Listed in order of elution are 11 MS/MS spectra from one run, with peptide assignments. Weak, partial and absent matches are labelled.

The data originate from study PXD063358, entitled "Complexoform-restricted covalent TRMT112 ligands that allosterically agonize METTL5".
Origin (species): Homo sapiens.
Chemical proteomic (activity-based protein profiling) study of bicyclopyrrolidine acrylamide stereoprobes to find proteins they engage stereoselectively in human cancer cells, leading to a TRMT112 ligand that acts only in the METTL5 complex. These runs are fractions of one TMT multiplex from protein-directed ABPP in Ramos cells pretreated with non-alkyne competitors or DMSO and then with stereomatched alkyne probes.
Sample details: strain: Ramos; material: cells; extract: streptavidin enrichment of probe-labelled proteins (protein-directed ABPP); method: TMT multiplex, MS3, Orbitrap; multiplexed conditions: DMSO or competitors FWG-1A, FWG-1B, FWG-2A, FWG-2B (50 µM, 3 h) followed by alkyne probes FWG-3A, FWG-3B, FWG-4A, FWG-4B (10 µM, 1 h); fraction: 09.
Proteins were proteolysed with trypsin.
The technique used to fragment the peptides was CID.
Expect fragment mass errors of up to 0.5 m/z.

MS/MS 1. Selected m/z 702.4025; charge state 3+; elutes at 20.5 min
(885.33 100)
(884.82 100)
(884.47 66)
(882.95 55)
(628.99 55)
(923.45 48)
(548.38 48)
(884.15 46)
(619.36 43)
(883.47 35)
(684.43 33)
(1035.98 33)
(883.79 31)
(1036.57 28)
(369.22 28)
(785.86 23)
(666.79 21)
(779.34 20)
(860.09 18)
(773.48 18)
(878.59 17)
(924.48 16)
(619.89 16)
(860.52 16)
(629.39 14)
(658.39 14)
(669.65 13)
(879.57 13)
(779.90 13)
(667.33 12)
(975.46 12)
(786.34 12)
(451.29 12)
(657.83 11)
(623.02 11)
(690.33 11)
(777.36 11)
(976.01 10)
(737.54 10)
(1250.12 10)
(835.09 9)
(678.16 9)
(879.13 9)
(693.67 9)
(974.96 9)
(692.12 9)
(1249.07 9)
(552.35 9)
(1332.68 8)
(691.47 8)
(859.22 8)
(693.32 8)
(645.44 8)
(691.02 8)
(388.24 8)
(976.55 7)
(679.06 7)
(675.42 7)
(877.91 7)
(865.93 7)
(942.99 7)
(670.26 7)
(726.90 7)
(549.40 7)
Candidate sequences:
* [+304.2071]-RALPNNTSSSPQPK[+304.2071] (strong)
Source protein: Cellular tumor antigen p53 (TP53, P04637); Position in protein: 306-319; Species: Homo sapiens
Explained peaks:
451.29,y_1
548.38,y_2
773.48,y_4
860.52,y_5
645.44,b_3
1332.68,b_10
666.79,b_10²⁺
779.34,b_12²⁺
657.83,b_10-H2O²⁺
549.40,y_2 isotope

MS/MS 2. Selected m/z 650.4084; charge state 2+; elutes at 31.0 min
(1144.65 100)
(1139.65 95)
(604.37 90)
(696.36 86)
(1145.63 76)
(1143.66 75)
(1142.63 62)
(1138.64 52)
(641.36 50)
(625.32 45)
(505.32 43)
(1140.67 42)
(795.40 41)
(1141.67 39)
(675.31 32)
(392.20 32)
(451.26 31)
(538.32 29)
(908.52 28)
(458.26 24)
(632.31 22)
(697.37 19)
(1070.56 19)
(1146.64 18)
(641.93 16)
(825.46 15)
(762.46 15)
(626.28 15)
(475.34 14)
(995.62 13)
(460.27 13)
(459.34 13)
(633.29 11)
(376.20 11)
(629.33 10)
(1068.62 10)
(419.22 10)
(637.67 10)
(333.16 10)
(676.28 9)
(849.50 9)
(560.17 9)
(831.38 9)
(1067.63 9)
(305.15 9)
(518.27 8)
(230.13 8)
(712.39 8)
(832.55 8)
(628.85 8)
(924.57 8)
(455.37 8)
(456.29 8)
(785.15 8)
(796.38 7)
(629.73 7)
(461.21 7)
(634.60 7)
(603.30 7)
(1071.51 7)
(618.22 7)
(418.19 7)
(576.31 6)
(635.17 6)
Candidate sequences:
* [+304.2071]-AVLSSSK[+304.2071] (strong)
Source protein: Translation factor GUF1, mitochondrial (GUF1, Q8N442); Position in protein: 436-442; Species: Homo sapiens
Explained peaks:
451.26,y_1
538.32,y_2
625.32,y_3
712.39,y_4
825.46,y_5
924.57,y_6
376.20,b_1
475.34,b_2
675.31,b_4
762.46,b_5
849.50,b_6
831.38,b_6-H2O
560.17,a_3
641.36,precursor-H2O²⁺
626.28,y_3 isotope
676.28,b_4 isotope

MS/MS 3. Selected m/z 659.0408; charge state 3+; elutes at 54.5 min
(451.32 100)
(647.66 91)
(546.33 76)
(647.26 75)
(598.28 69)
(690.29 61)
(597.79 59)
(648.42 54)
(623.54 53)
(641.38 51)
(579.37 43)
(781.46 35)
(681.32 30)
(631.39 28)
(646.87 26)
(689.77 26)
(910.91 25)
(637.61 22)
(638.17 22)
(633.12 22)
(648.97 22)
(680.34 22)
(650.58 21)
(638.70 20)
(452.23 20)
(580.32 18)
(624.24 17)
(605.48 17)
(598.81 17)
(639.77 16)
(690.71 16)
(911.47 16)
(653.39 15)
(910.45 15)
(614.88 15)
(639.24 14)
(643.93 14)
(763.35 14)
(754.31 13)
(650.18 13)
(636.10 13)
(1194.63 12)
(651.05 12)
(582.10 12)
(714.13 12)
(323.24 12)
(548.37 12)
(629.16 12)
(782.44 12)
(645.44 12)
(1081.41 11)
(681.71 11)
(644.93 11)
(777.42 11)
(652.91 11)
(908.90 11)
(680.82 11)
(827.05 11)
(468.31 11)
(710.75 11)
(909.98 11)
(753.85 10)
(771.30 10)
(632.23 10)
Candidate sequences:
* [+304.2071]-VFNQSSNLTTQK[+304.2071] (very strong)
Source protein: Zinc finger protein 107 (ZNF107, Q9UII5); Position in protein: 560-571; Species: Homo sapiens
Explained peaks:
451.32,y_1
579.37,y_2
680.34,y_3
781.46,y_4
548.37,y_7²⁺
1081.41,b_7
1194.63,b_8
598.28,b_8²⁺
452.23,y_1 isotope
580.32,y_2 isotope
782.44,y_4 isotope

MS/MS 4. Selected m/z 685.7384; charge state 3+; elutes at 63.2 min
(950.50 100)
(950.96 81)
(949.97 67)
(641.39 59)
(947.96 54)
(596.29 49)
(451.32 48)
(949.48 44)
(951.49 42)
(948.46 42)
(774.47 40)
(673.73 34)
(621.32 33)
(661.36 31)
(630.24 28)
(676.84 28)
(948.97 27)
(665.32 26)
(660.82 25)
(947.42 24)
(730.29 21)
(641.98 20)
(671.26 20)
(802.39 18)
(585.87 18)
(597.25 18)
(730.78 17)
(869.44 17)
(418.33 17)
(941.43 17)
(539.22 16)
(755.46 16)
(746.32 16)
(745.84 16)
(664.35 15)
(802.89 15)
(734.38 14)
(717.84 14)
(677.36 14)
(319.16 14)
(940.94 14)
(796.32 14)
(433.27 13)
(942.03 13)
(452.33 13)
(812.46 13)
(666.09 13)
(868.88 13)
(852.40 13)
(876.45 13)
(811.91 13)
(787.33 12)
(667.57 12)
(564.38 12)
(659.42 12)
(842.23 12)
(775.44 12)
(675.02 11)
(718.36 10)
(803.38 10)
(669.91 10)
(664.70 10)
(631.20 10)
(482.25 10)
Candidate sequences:
* [+304.2071]-QILDSAASLTGSK[+304.2071]R (strong)
Source protein: Proliferation marker protein Ki-67 (MKI67, P46013); Position in protein: 1682-1695; Species: Homo sapiens
Explained peaks:
852.40,y_5
641.39,y_10²⁺
755.46,y_12²⁺
811.91,y_13²⁺
433.27,b_1
659.42,b_3
774.47,b_4
775.44,b_4 isotope

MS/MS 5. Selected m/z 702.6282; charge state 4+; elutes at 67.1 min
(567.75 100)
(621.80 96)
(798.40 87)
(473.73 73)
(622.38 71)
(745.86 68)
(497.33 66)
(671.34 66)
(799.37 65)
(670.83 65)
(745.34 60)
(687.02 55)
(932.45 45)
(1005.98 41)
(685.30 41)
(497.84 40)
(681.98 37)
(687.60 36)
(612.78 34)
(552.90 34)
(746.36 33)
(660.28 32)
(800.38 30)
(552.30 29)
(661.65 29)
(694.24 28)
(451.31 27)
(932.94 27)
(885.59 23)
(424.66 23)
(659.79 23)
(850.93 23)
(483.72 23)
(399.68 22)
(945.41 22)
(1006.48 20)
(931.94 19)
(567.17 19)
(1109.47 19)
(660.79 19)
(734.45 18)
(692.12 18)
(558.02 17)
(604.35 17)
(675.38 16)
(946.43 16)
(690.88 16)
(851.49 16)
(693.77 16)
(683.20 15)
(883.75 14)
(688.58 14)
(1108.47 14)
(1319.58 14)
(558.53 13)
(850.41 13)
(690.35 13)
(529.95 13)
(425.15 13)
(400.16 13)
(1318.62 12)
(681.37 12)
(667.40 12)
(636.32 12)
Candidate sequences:
* [+304.2071]-NK[+304.2071]DHPAFAPLYFPM[+15.9949]ELHR (very strong)
Source protein: Heme oxygenase 2 (HMOX2, P30519); Position in protein: 88-105; Species: Homo sapiens
Explained peaks:
425.15,y_3
798.40,y_6
399.68,y_6²⁺
945.41,y_7
1108.47,y_8
1318.62,y_10
660.28,y_10²⁺
851.49,b_2
483.72,b_3²⁺
552.30,b_4²⁺
636.32,b_6²⁺
745.34,b_8²⁺
529.95,b_9³⁺
850.93,b_10²⁺
932.45,b_11²⁺
621.80,b_11³⁺
1005.98,b_12²⁺
670.83,b_12³⁺
946.43,y_7 isotope

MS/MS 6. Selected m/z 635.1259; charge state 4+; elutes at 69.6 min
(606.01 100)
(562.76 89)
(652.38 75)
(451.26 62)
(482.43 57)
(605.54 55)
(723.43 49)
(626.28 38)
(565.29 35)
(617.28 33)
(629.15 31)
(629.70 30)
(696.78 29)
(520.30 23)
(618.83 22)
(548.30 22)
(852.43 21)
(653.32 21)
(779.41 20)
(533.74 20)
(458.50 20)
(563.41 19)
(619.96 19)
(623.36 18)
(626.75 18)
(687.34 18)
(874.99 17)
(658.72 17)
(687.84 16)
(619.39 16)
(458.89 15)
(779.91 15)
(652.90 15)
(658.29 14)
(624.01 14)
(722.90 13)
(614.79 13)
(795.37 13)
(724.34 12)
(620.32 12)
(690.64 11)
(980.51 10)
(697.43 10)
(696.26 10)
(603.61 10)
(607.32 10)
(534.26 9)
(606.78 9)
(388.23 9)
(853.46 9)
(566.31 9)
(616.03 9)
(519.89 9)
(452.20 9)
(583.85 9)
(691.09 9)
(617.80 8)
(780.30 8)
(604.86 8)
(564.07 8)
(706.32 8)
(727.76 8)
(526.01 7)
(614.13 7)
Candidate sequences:
* [+304.2071]-K[+304.2071]ITDGLHALQEASNK[+304.2071] (very strong)
Source protein: Structural maintenance of chromosomes protein 2 (SMC2, O95347); Position in protein: 354-368; Species: Homo sapiens
Explained peaks:
451.26,y_1
565.29,y_2
652.38,y_3
723.43,y_4
852.43,y_5
980.51,y_6
618.83,b_6²⁺
687.34,b_7²⁺
722.90,b_8²⁺
482.43,b_8³⁺
779.41,b_9²⁺
606.01,b_11³⁺
548.30,y_2-NH3
706.32,y_4-NH3
562.76,b_10³⁺ or b_5²⁺
452.20,y_1 isotope
566.31,y_2 isotope
724.34,y_4 isotope
853.46,y_5 isotope

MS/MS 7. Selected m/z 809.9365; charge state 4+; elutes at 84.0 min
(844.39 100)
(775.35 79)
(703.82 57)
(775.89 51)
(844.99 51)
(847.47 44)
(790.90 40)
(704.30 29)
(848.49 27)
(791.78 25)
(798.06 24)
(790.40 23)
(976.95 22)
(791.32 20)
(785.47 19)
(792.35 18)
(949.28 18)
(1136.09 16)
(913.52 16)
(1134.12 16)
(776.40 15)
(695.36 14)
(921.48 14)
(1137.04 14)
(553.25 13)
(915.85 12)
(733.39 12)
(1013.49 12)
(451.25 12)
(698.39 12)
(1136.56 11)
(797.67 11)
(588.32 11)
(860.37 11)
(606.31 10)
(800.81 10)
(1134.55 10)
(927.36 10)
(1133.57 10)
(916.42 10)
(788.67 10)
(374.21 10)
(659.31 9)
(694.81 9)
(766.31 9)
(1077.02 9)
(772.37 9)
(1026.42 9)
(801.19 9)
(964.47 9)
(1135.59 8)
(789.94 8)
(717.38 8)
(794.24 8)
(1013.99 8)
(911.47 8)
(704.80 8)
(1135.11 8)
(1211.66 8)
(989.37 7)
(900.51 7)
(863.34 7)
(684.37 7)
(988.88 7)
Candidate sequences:
* [+304.2071]-LRPQSAQSSFPPSPGPSPDVQLATLAQR (strong)
Source protein: Lipid droplet-regulating VLDL assembly factor AUP1 (AUP1, Q9Y679); Position in protein: 276-303; Species: Homo sapiens
Explained peaks:
374.21,y_3
588.32,y_5
659.31,y_6
772.37,y_7
900.51,y_8
1211.66,y_11
606.31,y_11²⁺
698.39,y_13²⁺
775.35,y_15²⁺
915.85,y_18²⁺
989.37,y_19²⁺
1077.02,y_21²⁺
703.82,b_10²⁺
801.19,b_12²⁺
844.39,b_13²⁺
921.48,b_15²⁺
1013.49,b_17²⁺

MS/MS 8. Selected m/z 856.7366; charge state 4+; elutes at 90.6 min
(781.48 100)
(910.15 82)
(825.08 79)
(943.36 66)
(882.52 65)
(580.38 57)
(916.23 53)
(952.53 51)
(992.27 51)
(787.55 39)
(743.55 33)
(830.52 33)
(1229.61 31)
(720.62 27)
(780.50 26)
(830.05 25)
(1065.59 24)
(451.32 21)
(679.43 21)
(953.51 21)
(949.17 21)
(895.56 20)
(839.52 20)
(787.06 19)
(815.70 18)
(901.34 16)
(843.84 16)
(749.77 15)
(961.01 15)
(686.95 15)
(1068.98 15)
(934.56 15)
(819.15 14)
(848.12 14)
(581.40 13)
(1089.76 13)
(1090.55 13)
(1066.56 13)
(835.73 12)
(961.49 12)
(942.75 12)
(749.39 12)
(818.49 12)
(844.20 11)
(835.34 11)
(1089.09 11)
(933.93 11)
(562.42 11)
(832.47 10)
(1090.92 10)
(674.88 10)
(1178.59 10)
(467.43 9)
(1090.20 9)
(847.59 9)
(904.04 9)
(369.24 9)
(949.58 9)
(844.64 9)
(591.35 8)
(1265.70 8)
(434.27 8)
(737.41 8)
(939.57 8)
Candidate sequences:
* [+304.2071]-K[+304.2071]PVVC[+57.0215]GVSSLGIDHTSLLGDTVEK[+304.2071] (very strong)
Source protein: Folylpolyglutamate synthase, mitochondrial (FPGS, Q05932); Position in protein: 215-238; Species: Homo sapiens
Explained peaks:
451.32,y_1
580.38,y_2
679.43,y_3
780.50,y_4
895.56,y_5
952.53,y_6
1065.59,y_7
1178.59,y_8
1265.70,y_9
369.24,b_1²⁺
467.43,b_3²⁺
674.88,b_7²⁺
818.49,b_10²⁺
904.04,b_12²⁺
961.01,b_13²⁺
787.55,b_17³⁺
825.08,b_18³⁺
882.52,b_20³⁺
916.23,b_21³⁺
992.27,b_23³⁺
434.27,y_1-NH3
934.56,y_6-H2O
581.40,y_2 isotope
953.51,y_6 isotope
1066.56,y_7 isotope

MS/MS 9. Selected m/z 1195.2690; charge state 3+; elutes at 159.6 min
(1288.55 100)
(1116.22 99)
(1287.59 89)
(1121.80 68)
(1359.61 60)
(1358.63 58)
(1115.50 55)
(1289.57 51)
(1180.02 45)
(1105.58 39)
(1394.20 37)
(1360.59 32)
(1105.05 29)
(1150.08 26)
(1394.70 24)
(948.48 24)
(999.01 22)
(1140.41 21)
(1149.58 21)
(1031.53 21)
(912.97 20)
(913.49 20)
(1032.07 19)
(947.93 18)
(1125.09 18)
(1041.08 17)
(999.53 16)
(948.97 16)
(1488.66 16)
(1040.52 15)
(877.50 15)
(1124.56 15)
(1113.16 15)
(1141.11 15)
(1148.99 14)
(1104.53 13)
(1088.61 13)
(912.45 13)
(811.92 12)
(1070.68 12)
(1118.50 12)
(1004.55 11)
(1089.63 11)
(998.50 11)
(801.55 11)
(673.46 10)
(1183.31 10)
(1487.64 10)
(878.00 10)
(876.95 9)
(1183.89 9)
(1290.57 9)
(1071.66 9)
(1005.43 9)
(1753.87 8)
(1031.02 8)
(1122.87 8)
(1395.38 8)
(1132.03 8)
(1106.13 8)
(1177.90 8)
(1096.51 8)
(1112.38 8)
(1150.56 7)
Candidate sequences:
* [+304.2071]-ALALGASTVM[+15.9949]M[+15.9949]GSLLAATTEAPGEYFFSDGIR (weak)
Explained peaks:
1004.55,y_8
1287.59,y_11
1358.63,y_12
1487.64,y_13
673.46,b_4
801.55,b_6
1088.61,b_9
912.97,b_16²⁺
948.48,b_17²⁺
999.01,b_18²⁺
1149.58,b_21²⁺
1115.50,y_9-H2O
1070.68,b_9-H2O
1104.53,b_20-H2O²⁺
1005.43,y_8 isotope
1071.66,b_9-H2O isotope
1089.63,b_9 isotope
1359.61,y_12 isotope

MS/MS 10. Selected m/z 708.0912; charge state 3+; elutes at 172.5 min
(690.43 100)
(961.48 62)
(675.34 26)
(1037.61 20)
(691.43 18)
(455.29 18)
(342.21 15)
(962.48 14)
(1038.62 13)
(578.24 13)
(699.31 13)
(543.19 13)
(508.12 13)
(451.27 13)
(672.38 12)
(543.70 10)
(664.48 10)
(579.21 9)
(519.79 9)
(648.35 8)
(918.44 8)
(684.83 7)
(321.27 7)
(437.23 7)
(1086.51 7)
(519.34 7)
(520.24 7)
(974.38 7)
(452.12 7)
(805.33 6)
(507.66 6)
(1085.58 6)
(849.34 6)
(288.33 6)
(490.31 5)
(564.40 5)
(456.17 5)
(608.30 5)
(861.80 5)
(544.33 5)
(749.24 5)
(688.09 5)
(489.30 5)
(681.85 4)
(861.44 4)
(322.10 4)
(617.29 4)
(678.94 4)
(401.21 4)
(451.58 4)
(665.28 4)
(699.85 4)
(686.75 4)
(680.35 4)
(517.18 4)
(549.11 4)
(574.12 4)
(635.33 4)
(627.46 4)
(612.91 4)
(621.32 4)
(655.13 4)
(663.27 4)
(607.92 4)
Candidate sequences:
* [+304.2071]-LC[+57.0215]PPELAPAELLLLLR (strong)
Source protein: BLOC-2 complex member HPS6 (HPS6, Q86YV9); Position in protein: 694-709; Species: Homo sapiens
Explained peaks:
401.21,y_3
1037.61,y_9
519.79,y_9²⁺
578.24,b_2
675.34,b_3
451.27,b_5²⁺
1085.58,b_7
1038.62,y_9 isotope

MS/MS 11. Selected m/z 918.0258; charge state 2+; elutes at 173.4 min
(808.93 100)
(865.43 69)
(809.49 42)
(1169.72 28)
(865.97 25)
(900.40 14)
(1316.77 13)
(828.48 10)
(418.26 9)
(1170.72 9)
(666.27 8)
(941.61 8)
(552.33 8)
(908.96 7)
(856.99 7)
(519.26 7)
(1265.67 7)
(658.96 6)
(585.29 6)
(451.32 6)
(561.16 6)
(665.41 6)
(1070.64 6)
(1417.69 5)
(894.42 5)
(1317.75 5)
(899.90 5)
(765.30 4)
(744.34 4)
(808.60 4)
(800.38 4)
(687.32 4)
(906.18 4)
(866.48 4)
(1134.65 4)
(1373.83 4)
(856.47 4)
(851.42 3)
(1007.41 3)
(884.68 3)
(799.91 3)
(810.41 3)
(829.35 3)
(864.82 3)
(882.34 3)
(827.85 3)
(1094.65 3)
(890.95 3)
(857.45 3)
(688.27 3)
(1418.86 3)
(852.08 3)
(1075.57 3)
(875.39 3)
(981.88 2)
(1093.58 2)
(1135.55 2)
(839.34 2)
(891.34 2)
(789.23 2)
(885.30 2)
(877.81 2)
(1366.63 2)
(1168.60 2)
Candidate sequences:
* [+304.2071]-LTPLVLEVFGNEIS (very strong)
Source protein: Vitamin D3 receptor (VDR, P11473); Position in protein: 414-427; Species: Homo sapiens
Explained peaks:
666.27,y_6
765.30,y_7
894.42,y_8
1007.41,y_9
1417.69,y_13
418.26,b_1
828.48,b_5
941.61,b_6
1070.64,b_7
1169.72,b_8
1373.83,b_10
1316.77,b_9 or y_12
908.96,precursor-H2O²⁺
829.35,b_5 isotope
1170.72,b_8 isotope
1418.86,y_13 isotope